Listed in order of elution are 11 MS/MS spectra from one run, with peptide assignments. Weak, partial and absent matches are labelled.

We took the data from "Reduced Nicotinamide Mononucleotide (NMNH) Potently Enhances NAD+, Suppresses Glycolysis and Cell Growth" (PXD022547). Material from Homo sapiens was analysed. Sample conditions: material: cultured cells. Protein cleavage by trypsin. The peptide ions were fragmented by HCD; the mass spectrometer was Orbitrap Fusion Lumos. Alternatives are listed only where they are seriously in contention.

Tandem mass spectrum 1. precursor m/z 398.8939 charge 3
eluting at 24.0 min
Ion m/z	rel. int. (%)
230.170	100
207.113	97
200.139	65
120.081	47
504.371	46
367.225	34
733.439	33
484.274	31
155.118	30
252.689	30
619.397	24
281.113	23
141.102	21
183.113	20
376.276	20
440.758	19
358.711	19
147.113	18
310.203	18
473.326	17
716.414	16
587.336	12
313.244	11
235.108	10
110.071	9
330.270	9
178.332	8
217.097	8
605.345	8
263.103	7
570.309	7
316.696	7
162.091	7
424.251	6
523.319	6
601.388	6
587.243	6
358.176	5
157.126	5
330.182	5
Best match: (tmt)-GVSGVDLYR, 60%
Ion assignments: 230.170 whole tag

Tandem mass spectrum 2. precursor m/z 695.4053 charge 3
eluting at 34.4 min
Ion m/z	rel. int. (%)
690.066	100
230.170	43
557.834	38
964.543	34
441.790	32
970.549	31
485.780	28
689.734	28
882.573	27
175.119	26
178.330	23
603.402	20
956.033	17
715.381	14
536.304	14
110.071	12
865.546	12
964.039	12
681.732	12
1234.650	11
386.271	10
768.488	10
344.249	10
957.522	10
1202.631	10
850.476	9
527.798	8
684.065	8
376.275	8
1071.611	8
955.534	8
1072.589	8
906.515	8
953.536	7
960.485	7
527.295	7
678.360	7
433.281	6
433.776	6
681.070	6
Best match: (tmt)-RIVEQDTMPPK(tmt)GVR, 90%
Chemical formula: C85[13C]8H160N24[15N]2O25S
Intensity explained: 50%
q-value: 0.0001
Ion assignments: 175.119 y1 | 230.170 whole tag | 386.271 b1 | 433.281 y6-NH3++ | 441.790 y6++ | 485.780 b6++ | 527.295 b7-H2O++ | 527.798 b7-H2O++ isotope | 536.304 b7++ | 557.834 y8++ | 689.734 p-NH3+++ | 768.488 y5-NH3 | 865.546 y6-NH3 | 882.573 y6 | 953.536 b6-NH3 | 970.549 b6 | 1071.611 b7 | 1202.631 b8

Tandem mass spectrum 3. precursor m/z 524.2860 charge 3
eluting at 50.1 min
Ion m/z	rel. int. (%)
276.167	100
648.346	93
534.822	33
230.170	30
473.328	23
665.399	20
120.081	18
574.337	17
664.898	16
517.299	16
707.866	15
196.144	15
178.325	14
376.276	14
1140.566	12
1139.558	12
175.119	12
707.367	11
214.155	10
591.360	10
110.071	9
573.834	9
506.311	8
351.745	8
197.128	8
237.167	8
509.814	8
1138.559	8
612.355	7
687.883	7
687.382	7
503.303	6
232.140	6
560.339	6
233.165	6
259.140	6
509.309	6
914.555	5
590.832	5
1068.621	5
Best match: (tmt)-WK(tmt)MEFDTR, 98%
Chemical formula: C66[13C]8H113N15[15N]2O18S
Intensity explained: 44%
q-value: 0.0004
Ion assignments: 120.081 F immonium | 175.119 y1 | 230.170 whole tag | 259.140 y2-NH3 | 276.167 y2 | 517.299 b4++ | 590.832 b5++ | 648.346 b6++

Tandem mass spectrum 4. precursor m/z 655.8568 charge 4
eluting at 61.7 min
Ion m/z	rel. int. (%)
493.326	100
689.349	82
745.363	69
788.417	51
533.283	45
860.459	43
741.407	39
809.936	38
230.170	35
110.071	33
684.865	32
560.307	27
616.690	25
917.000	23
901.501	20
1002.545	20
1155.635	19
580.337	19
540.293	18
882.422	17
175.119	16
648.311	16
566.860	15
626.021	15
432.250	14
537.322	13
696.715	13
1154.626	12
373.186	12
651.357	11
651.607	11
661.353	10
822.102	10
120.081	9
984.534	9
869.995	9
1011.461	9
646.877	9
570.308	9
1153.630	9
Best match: (tmt)-MAQEVLTHLK(tmt)EHPDAWTR, 99%
Chemical formula: C111[13C]8H188N30[15N]2O32S
Intensity explained: 79%
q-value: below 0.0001
Ion assignments: 110.071 H immonium | 175.119 y1 | 230.170 whole tag | 373.186 y6++ | 432.250 b2 | 533.283 y4 | 537.322 b10+++ | 540.293 y11+++ | 560.307 b3 | 570.308 b8++ | 580.337 b11+++ | 626.021 b12+++ | 648.311 y5 | 651.357 p-H2O++++ | 651.607 p-NH3++++ | 661.353 a4 | 684.865 y9++ | 689.349 b4 | 696.715 b14+++ | 741.407 y10++ | 745.363 y6 | 788.417 b5 | 809.936 y11++ | 860.459 y12++ | 869.995 b11++ | 882.422 y7 | 901.501 b6 | 917.000 y13++ | 984.534 b7-H2O | 1002.545 b7 | 1011.461 y8

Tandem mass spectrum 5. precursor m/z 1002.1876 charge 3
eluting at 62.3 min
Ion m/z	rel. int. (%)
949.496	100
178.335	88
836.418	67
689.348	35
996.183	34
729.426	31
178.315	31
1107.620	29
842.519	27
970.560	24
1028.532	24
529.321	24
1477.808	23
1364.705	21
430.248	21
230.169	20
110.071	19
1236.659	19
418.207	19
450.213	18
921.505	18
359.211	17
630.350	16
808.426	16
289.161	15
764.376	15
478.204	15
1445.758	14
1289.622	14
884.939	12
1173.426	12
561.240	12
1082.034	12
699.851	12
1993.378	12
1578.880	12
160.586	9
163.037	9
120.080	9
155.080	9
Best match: (tmt)-EAVC(cam)FIPGEGHTLQEHQIVLVEGGR, 99%
Chemical formula: C129[13C]4H211N36[15N]O40S
Intensity explained: 75%
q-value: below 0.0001
Ion assignments: 110.071 H immonium | 120.080 F immonium | 155.080 int(PG) | 230.169 whole tag | 289.161 y3 | 359.211 b1 | 418.207 y4 | 430.248 b2 | 478.204 int(PGEGH) | 529.321 b3 | 630.350 y6 | 689.348 b4 | 729.426 y7 | 764.376 b12++ | 836.418 b5 | 842.519 y8 | 884.939 b14++ | 921.505 a6 | 949.496 b6 | 970.560 y9 | 996.183 p-H2O+++ | 1028.532 y19++ | 1082.034 b17++ | 1107.620 y10 | 1236.659 y11 | 1289.622 b10 | 1364.705 y12 | 1477.808 y13 | 1578.880 y14

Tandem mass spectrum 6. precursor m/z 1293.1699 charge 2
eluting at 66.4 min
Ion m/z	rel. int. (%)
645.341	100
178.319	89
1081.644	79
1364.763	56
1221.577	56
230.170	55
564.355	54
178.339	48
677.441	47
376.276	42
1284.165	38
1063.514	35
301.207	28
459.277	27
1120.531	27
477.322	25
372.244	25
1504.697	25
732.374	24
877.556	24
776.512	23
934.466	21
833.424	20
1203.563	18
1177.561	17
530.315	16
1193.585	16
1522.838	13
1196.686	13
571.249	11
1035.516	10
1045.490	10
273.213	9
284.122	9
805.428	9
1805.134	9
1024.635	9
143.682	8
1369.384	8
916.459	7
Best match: (tmt)-AASADSTTEGTPADGFTVLSTK(tmt), 99%
Chemical formula: C105[13C]8H183N25[15N]2O41
Intensity explained: 84%
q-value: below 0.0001
Ion assignments: 230.170 whole tag | 273.213 a1 | 284.122 int(PAD) | 301.207 b1 | 372.244 b2 | 376.276 y1 | 459.277 b3 | 477.322 y2 | 530.315 b4 | 564.355 y3 | 645.341 b5 | 677.441 y4 | 732.374 b6 | 776.512 y5 | 805.428 a7 | 833.424 b7 | 877.556 y6 | 916.459 b8-H2O | 934.466 b8 | 1024.635 y7 | 1035.516 a9 | 1045.490 b9-H2O | 1063.514 b9 | 1081.644 y8 | 1120.531 b10 | 1193.585 a11 | 1196.686 y9 | 1203.563 b11-H2O | 1221.577 b11 | 1284.165 p-H2O++ | 1364.763 y11 | 1504.697 b14 | 1522.838 y13

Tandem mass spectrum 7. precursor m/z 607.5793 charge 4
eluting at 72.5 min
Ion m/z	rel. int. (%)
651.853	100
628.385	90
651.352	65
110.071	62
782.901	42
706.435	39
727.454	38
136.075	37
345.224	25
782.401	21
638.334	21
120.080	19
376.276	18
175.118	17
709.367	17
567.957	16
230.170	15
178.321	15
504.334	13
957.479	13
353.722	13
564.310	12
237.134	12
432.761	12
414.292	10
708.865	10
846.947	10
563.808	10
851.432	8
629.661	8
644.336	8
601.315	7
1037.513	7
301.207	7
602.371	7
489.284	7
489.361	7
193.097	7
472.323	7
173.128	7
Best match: (tmt)-AIVDVHFDPTTAFRAPDVAR, 90%
Chemical formula: C107[13C]4H172N29[15N]O31
Intensity explained: 63%
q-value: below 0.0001
Ion assignments: 110.071 H immonium | 120.080 F immonium | 175.118 y1 | 230.170 whole tag | 237.134 int(VH) | 301.207 b1 | 345.224 y3 | 414.292 b2 | 432.761 b6++ | 563.808 b8++ | 564.310 b8++ isotope | 628.385 b4 | 651.352 y12++ | 651.853 y12++ isotope | 708.865 y13++ | 709.367 y13++ isotope | 727.454 b5 | 782.401 y14++

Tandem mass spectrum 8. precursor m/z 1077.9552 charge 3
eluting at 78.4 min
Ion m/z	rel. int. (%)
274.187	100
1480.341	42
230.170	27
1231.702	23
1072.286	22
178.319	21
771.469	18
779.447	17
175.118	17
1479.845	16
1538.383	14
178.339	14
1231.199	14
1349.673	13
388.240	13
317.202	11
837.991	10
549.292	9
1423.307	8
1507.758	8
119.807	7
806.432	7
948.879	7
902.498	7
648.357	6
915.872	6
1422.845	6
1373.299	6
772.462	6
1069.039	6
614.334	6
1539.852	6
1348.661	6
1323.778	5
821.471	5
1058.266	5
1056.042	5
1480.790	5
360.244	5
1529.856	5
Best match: (tmt)-SAPELK(tmt)TGISDVFAK(tmt)NDLAVVDVR, 90%
Chemical formula: C136[13C]12H246N33[15N]3O43
Intensity explained: 65%
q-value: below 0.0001
Ion assignments: 175.118 y1 | 230.170 whole tag | 274.187 y2 | 317.202 b1 | 360.244 a2 | 388.240 b2 | 614.334 b4 | 771.469 y7 | 779.447 b11++ | 837.991 y13++ | 948.879 y22+++ | 1072.286 p-NH3+++ | 1231.199 b17++ | 1231.702 b17++ isotope | 1479.845 b22++ | 1480.341 b22++ isotope

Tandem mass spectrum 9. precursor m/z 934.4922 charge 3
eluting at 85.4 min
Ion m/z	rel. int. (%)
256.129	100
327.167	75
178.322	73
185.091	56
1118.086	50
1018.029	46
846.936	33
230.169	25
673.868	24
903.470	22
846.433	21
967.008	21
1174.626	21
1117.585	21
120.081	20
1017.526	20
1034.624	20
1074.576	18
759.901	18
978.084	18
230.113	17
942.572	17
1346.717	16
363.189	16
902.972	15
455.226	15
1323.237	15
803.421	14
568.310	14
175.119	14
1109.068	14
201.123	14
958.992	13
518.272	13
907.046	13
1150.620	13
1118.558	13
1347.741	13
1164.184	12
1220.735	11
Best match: (ac)-AAAAQLSLTQLSSGNPVYEK(tmt)YYR, 99%
Chemical formula: C123[13C]4H198N31[15N]O39
Intensity explained: 66%
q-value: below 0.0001
Ion assignments: 175.119 y1 | 185.091 b2 | 201.123 int(LS) | 230.113 int(TQ) | 230.169 whole tag | 256.129 b3 | 327.167 b4 | 455.226 b5 | 568.310 b6 | 673.868 y8++ | 846.433 y12++ | 846.936 y12++ isotope | 902.972 y13++ | 903.470 y13++ isotope | 967.008 y14++ | 1017.526 y15++ | 1018.029 y15++ isotope | 1109.068 y17-NH3++ | 1117.585 y17++ | 1118.086 y17++ isotope | 1150.620 y6 | 1346.717 y8

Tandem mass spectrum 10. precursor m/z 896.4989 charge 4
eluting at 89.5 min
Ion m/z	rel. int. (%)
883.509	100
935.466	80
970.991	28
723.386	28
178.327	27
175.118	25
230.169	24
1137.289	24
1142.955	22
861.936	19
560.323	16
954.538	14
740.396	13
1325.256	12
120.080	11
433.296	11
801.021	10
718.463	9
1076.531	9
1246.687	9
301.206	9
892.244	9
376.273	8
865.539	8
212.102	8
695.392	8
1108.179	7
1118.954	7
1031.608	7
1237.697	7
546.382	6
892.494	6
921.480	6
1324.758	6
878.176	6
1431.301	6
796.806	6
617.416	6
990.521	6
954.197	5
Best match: (tmt)-ATTGYPDPYGGEK(tmt)LALFQAIGK(tmt)EVVDR, 90%
Chemical formula: C155[13C]12H263N36[15N]3O47
Intensity explained: 59%
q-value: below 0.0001
Ion assignments: 120.080 F immonium | 175.118 y1 | 230.169 whole tag | 301.206 b1 | 560.323 b4 | 695.392 a5 | 723.386 b5 | 796.806 y18+++ | 883.509 y20+++ | 892.244 p-NH3++++ | 892.494 p-NH3++++ isotope | 935.466 b7 | 954.197 y22+++ | 954.538 y22+++ isotope | 990.521 b15++ | 1031.608 y7 | 1324.758 y20++ | 1325.256 y20++ isotope

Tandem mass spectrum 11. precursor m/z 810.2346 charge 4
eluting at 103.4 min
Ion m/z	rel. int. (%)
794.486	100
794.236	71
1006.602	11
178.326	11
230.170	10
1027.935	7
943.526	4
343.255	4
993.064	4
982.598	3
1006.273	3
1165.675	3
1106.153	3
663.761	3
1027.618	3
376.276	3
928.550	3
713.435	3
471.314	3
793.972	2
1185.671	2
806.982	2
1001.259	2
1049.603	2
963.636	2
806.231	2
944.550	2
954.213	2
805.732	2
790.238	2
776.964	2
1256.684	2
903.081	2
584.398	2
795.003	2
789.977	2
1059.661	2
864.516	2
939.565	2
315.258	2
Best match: (tmt)-LQLETEIEALK(tmt)EELLFM(ox)K(tmt)K(tmt), 90%
Chemical formula: C137[13C]16H257N27[15N]4O41S
Intensity explained: 78%
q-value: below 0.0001
Ion assignments: 230.170 whole tag | 315.258 a1 | 343.255 b1 | 376.276 y1 | 471.314 b2 | 584.398 b3 | 713.435 b4 | 794.236 p-CH4SO++++ | 794.486 p-CH4SO++++ isotope | 805.732 p-H2O++++ | 928.550 b12++ | 943.526 b6 | 963.636 y4-CH4SO | 982.598 y10-H2O++ | 993.064 b13++ | 1027.618 y4 | 1049.603 b14++ | 1106.153 b15++ | 1185.671 b8 | 1256.684 b9